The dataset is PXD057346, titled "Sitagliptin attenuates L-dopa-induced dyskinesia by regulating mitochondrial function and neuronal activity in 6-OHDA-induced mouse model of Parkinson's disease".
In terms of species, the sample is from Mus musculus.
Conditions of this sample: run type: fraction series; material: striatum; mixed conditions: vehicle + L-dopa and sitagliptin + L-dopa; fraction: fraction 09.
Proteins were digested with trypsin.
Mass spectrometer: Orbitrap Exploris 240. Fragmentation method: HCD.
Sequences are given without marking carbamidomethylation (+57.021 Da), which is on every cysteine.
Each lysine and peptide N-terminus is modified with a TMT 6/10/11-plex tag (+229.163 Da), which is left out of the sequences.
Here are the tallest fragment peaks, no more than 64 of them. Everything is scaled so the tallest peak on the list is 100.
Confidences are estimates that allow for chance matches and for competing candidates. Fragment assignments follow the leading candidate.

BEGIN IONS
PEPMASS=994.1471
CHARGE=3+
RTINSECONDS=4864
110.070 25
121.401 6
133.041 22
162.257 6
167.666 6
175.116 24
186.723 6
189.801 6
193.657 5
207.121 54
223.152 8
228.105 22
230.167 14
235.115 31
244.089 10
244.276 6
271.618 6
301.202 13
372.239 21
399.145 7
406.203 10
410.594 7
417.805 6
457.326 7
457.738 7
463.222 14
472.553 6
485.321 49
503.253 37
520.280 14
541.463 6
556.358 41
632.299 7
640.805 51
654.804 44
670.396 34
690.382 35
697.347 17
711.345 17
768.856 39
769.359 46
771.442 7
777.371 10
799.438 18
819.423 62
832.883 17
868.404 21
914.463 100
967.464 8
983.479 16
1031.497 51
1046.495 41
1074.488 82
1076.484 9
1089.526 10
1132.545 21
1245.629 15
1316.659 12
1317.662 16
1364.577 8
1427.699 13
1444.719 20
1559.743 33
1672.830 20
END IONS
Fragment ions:
| m/z | ion |
|---|---|
| 175.116 | y1 |
| 520.280 | y4 |
| 690.382 | y6 |
| 819.423 | y7 |
| 1031.497 | y9 |
| 1132.545 | y10 |
| 1245.629 | y11 |
| 1316.659 | y12 |
| 1444.719 | y13 |
| 1559.743 | y14 |
| 1672.830 | y15 |
| 301.202 | b1 |
| 372.239 | b2 |
| 485.321 | b3 |
| 556.358 | b4 |
| 670.396 | b5 |
| 799.438 | b6 |
| 914.463 | b7 |
| 1074.488 | b8 |
| 654.804 | b10++ |
| 711.345 | b11++ |
| 768.856 | b12++ |
| 832.883 | b13++ |
| 868.404 | b14++ |
| 406.203 | y3-NH3 |
| 503.253 | y4-NH3 |
| 1427.699 | y13-NH3 |
| 457.326 | a3 |
| 771.442 | a6 |
| 1046.495 | a8 |
| 207.121 | int PH-CO |
| 235.115 | int PH |
| 244.089 | int NE |
| 399.145 | int PDEG |
| 463.222 | int PHID |
| 110.070 | immonium H |
| 133.041 | immonium C(cam) |
| 230.167 | tag ion |
| 769.359 | b12++ isotope |
| 1317.662 | y12 isotope |
Candidates, best first:
1. AALANEDCPHIDQALTPDEGLPFTR - 0.99
PTMs: only the fixed ones
Formula: C126[13C]4H203N34[15N]O43S
Precursor mass error: -13.6 ppm
Explained intensity: 82%
Cleavages seen: 19 of 24
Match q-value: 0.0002
Protein: Isoform 2 of Voltage-gated potassium channel KCNC1 (Kcnc1, P15388-3)
Observed mass: 2979.419 Da